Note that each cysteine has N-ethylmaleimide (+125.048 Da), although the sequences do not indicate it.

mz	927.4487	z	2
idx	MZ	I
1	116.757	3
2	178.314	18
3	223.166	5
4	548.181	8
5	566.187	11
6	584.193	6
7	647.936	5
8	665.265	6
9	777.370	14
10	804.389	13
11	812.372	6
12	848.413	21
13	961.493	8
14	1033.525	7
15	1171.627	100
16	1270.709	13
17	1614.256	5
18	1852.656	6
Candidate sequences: {"EGM(ox)SYVPLIAPSTSTER": 0.90}
Modifications: oxidation on M3
Formula: C79H128N20O29S
Error: -2.6 ppm
Matched intensity: 70%
Backbone bonds with an ion: 5 of 16
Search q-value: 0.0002
Neutral mass: 1852.883 Da
Annotation:
- 566.19: b5-H2O
- 584.19: b5
- 665.27: b6-H2O
- 777.37: y7
- 848.41: y8
- 961.49: y9
- 1171.63: y11
- 1270.71: y12

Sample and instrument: Organisms in this study: Yarrowia lipolytica and Rhodotorula toruloides. The sample: strain: IFO0880; material: cells; method: label-free data-dependent acquisition, Orbitrap Fusion Lumos. The peptides come from proteins digested with trypsin. These are HCD spectra.